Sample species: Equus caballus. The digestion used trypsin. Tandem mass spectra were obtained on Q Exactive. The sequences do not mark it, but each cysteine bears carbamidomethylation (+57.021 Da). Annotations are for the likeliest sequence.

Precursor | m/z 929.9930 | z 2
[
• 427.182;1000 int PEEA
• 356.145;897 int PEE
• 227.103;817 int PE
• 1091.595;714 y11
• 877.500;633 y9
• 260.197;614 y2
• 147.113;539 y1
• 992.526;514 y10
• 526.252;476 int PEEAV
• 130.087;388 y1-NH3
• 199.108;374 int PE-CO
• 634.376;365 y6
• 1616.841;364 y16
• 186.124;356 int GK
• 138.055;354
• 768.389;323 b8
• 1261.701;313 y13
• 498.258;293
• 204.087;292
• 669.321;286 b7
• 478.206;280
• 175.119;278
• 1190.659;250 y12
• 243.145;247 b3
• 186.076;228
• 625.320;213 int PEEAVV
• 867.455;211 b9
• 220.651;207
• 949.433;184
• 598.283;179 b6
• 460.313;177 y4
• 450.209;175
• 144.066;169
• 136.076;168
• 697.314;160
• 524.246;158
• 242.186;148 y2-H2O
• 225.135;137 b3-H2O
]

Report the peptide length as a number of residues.
Peptide length = 19 residues.

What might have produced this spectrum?
1. GGKPEEAVVDGSVSSTVLK, 99%

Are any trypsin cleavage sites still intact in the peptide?
Missed cleavages: none.

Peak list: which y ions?
y1, y2, y4, y6, y9, y10, y11, y12, y13 and y16.